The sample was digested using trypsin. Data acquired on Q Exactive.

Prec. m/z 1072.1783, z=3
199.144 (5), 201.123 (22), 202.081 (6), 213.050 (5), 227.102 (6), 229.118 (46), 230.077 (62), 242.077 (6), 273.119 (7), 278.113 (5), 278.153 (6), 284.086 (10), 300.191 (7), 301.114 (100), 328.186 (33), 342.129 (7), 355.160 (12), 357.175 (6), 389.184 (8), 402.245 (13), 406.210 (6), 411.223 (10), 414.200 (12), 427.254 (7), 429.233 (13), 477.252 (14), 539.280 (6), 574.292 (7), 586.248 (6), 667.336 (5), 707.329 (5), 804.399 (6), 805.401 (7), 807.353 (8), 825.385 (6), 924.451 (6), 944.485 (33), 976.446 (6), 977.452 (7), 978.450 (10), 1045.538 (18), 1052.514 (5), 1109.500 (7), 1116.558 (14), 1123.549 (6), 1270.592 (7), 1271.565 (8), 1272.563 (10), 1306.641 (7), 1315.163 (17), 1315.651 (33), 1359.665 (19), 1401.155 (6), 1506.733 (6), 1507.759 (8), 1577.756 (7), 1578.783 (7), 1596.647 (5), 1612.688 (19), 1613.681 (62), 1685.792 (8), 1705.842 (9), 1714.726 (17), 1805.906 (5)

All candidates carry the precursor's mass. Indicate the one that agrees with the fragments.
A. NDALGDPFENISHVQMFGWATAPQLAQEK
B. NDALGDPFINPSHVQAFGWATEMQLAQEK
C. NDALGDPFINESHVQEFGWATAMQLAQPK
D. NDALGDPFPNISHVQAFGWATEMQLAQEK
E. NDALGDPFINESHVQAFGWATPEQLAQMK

E
Matching the b and y ions to the spectrum gives 8 for A, 7 for B, 8 for C, 7 for D and 16 for E.

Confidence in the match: secure
What each peak is: 278.153 -> y2, 406.210 -> y3, 477.252 -> y4, 944.485 -> y8, 1045.538 -> y9, 1116.558 -> y10, 1359.665 -> y12, 1506.733 -> y13, 1577.756 -> y14, 1705.842 -> y15, 1315.163 -> y23^2, 1401.155 -> y25^2, 230.077 -> b2, 301.114 -> b3, 414.200 -> b4, 586.248 -> b6, 389.184 -> y3-17, 1306.641 -> y23-17^2, 213.050 -> b2-17, 284.086 -> b3-17, 202.081 -> a2, 273.119 -> a3, 227.102 -> internal-PE, 355.160 -> internal-PEQ, 357.175 -> internal-INE, 539.280 -> internal-PEQLA, 667.336 -> internal-PEQLAQ